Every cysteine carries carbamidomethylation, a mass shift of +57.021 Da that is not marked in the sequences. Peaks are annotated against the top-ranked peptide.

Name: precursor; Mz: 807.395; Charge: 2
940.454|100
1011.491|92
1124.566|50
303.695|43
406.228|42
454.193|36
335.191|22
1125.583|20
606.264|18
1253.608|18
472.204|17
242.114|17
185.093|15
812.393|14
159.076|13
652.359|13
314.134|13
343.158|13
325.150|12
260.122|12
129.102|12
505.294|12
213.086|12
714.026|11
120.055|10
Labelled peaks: 335.191 (y3); 406.228 (y4); 505.294 (y5); 652.359 (y6); 812.393 (y7); 940.454 (y9); 1011.491 (y10); 1124.566 (y11); 1253.608 (y12); 159.076 (b2); 260.122 (b3); 129.102 (y1-H2O); 242.114 (b3-H2O); 343.158 (b4-H2O); 472.204 (b5-H2O)
Best candidate: TGTTELAGACFVATSK
Reliability: 0.99
Other candidates: none in contention
Theoretical neutral mass: 1612.7767 Da | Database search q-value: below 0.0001 | Residues the ladder does not order: T1-G2, G8-A9, T14-K16

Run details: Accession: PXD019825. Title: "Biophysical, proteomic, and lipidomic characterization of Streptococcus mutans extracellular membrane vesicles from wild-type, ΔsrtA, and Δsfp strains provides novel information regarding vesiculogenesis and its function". The sample originates from Streptococcus mutans serotype C. Sample conditions: material: cytoplasmic membrane; medium: Terleckyj defined medium; genotype: srtA deletion. Digestion: trypsin. Spectrometer: Q Exactive HF.